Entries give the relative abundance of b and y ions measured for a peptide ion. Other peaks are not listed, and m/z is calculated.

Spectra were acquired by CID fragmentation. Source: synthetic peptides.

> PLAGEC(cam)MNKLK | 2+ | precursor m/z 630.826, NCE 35
211.144 17 b2
260.197 8 y2
282.181 13 b3
339.203 4 b4
388.292 6 y3
397.207 24 y6²⁺
461.728 1 y7²⁺
468.245 11 b5
490.239 7 y8²⁺
501.231 3 b9²⁺
502.335 9 y4
525.757 100 y9²⁺
557.773 15 b10²⁺
582.299 22 y10²⁺
759.316 7 b7
793.406 28 y6
873.359 7 b8
922.448 11 y7
979.470 42 y8
1001.454 20 b9
1050.507 77 y9
1114.538 21 b10
1163.591 5 y10

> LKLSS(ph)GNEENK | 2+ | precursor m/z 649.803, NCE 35
242.186 55 b2
261.156 39 y2
305.154 1 b5²⁺
317.146 2 y5²⁺
333.665 3 b6²⁺
345.656 4 y6²⁺
355.270 60 b3
390.198 19 y3
390.686 6 b7²⁺
429.155 3 y7²⁺
442.302 23 b4
455.208 10 b8²⁺
472.671 2 y8²⁺
519.241 34 y4
529.214 7 y9²⁺
576.750 25 b10²⁺
593.261 42 y10²⁺
609.301 18 b5
633.284 35 y5
690.305 78 y6
780.365 15 b7
857.304 40 y7
909.408 30 b8
944.336 35 y8
1038.450 50 b9
1057.420 100 y9
1152.493 12 b10

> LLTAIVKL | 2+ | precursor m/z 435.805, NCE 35
132.102 6 y1
227.175 36 b2
260.197 8 y2
322.721 4 y6²⁺
328.223 8 b3
359.265 9 y3
370.257 32 b7²⁺
379.263 2 y7²⁺
399.260 5 b4
472.349 11 y4
512.344 9 b5
543.386 12 y5
611.413 26 b6
644.434 100 y6
739.508 28 b7
757.518 3 y7

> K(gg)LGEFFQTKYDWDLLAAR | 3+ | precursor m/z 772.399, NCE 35
246.156 1 y2
317.193 6 y3
356.229 18 b2
413.251 5 b3
422.737 1 y7²⁺
430.277 9 y4
533.272 1 b8²⁺
542.293 8 b4
543.361 29 y5
561.783 1 y9²⁺
597.319 2 b9²⁺
625.830 9 y10²⁺
658.388 20 y6
676.354 16 y11²⁺
678.851 7 b10²⁺
689.362 7 b5
736.364 23 b11²⁺
740.383 8 y12²⁺
813.917 10 y13²⁺
829.404 8 b12²⁺
836.430 7 b6
844.468 28 y7
887.452 39 y14²⁺
943.460 10 b14²⁺
951.973 6 y15²⁺
959.495 26 y8
964.489 11 b7
980.484 100 y16²⁺
1000.002 8 b15²⁺
1035.520 5 b16²⁺
1037.026 27 y17²⁺
1065.536 9 b8
1071.039 3 b17²⁺
1122.558 38 y9
1193.631 3 b9
1250.653 5 y10
1351.700 4 y11

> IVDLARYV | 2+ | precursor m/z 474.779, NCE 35
213.160 30 b2
281.150 6 y2
328.187 12 b3
368.703 1 y6²⁺
416.240 14 b7²⁺
418.237 2 y7²⁺
437.251 8 y3
441.271 11 b4
508.288 23 y4
512.308 4 b5
621.372 10 y5
668.409 7 b6
736.399 100 y6
831.472 7 b7
835.467 4 y7

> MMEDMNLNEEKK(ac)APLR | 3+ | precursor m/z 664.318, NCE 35
263.088 5 b2
377.750 1 y6²⁺
385.256 2 y3
392.131 2 b3
456.293 2 y4
507.158 3 b4
563.814 4 y9²⁺
620.356 6 y10²⁺
626.398 2 y5
638.198 2 b5
677.378 8 y11²⁺
742.898 7 y12²⁺
768.331 1 b12²⁺
800.412 13 y13²⁺
865.325 100 b7
908.918 1 b15²⁺
930.453 31 y15²⁺

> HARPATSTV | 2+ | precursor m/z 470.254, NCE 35
209.103 16 b2
219.134 20 y2
267.151 2 b5²⁺
306.166 3 y3
317.675 7 b6²⁺
361.191 27 b7²⁺
365.204 17 b3
366.206 5 y7²⁺
407.214 1 y4
411.714 100 b8²⁺
462.257 14 b4
533.294 8 b5
575.304 15 y6
634.342 11 b6
721.374 22 b7
731.405 25 y7
802.442 33 y8
822.422 9 b8

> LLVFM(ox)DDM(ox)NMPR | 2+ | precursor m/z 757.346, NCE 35
227.175 10 b2
272.172 47 y2
326.244 14 b3
403.212 11 y3
473.312 5 b4
517.255 8 y4
521.194 11 y8²⁺
594.728 74 y9²⁺
620.348 11 b5
644.262 100 y10²⁺
664.291 11 y5
700.804 9 y11²⁺
735.375 15 b6
779.317 17 y6
850.401 9 b7
894.344 48 y7
997.437 4 b8
1041.380 47 y8
1111.480 7 b9
1188.448 72 y9
1242.520 50 b10
1287.517 21 y10
1339.573 1 b11

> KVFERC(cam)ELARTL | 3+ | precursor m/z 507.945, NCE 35
460.288 3 y4
475.232 1 b7²⁺
531.774 1 b8²⁺
573.372 3 y5
574.298 6 y9²⁺
647.832 63 y10²⁺
697.366 100 y11²⁺
702.414 7 y6

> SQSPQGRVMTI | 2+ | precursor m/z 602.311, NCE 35
216.098 11 b2
233.150 26 y2
303.130 14 b3
364.190 8 y3
371.186 2 b7²⁺
400.183 23 b4
402.723 1 y7²⁺
451.250 15 y8²⁺
463.258 7 y4
486.240 28 b9²⁺
494.766 25 y9²⁺
528.241 39 b5
536.764 100 b10²⁺
558.795 11 y10²⁺
585.263 71 b6
619.360 2 y5
676.381 8 y6
741.364 10 b7
840.432 21 b8
901.492 32 y8
971.473 51 b9
988.524 29 y9
1072.520 3 b10

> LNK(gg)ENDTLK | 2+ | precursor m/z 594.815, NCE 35
228.134 6 b2
260.197 7 y2
357.182 4 b5²⁺
360.182 2 y6²⁺
361.245 24 y3
465.220 2 b7²⁺
470.272 18 b3
476.271 8 y4
481.251 37 y7²⁺
521.762 2 b8²⁺
538.273 100 y8²⁺
599.315 2 b4
713.358 5 b5
719.357 29 y6
828.385 11 b6
929.432 6 b7
961.495 23 y7
1042.516 17 b8
1075.538 2 y8

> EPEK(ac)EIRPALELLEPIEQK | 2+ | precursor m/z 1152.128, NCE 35
404.214 4 y3
517.298 2 y4
549.806 2 y9²⁺
603.330 2 b10²⁺
614.351 66 y5
655.293 3 b5
667.851 1 b11²⁺
724.393 2 b12²⁺
743.393 10 y6
768.377 4 b6
780.935 2 b13²⁺
824.985 4 y14²⁺
845.457 3 b14²⁺
856.477 5 y7
889.507 3 y15²⁺
893.983 2 b15²⁺
924.479 13 b7
950.525 8 b16²⁺
969.562 15 y8
974.559 45 y16²⁺
1015.046 6 b17²⁺
1021.531 5 b8
1039.081 25 y17²⁺
1079.076 19 b18²⁺
1087.607 100 y18²⁺
1092.568 6 b9
1098.604 7 y9
1205.652 6 b10
1211.688 4 y10
1282.725 1 y11
1334.695 14 b11
1379.778 14 y12
1447.779 8 b12
1535.879 7 y13
1560.863 23 b13
1648.963 5 y14
1689.906 52 b14
1778.006 3 y15
1900.043 10 b16

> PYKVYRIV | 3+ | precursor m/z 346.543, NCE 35
118.086 4 y1
195.113 1 b3²⁺
231.170 19 y2
244.647 4 b4²⁺
261.123 7 b2
275.671 5 y4²⁺
325.205 7 y5²⁺
326.179 2 b5²⁺
387.271 10 y3
389.218 17 b3
404.229 10 b6²⁺
460.771 7 b7²⁺
470.784 100 y7²⁺
488.287 1 b4
550.335 24 y4
649.403 23 y5